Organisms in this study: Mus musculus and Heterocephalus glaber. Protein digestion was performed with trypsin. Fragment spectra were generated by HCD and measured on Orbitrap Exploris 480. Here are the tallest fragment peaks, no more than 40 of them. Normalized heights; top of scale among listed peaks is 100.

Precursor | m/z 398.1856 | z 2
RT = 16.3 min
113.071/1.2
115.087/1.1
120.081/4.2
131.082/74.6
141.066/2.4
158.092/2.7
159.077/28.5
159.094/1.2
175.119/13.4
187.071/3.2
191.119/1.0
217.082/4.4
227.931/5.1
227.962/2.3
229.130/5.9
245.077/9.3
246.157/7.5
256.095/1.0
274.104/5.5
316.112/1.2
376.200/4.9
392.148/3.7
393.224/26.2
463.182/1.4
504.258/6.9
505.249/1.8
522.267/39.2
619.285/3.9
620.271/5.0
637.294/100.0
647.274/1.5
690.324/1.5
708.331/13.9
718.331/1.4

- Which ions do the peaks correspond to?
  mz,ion
637.294,y5
131.082,a2
522.267,y4
159.077,b2
393.224,y3
708.331,y6
175.119,y1
245.077,internal-DE
246.157,y2
504.258,y4-H2O
229.130,y2-NH3
274.104,b3
620.271,y5-NH3
376.200,y3-NH3
217.082,internal-DE-CO
120.081,imm(F)
619.285,y5-H2O
392.148,internal-DEF
187.071,internal-AD
158.092,y1-NH3
141.066,b2-H2O
690.324,y6-H2O
463.182,internal-ADEF
316.112,internal-ADE
256.095,b3-H2O

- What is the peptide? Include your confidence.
  SADEFAR
P(correct): 99%

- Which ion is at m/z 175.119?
  You are looking at y1 at m/z 175.119, which corresponds to the last residue (R), charge 1+.

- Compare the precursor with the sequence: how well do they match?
  The computed m/z is 398.1852; the error is therefore +1.0 ppm.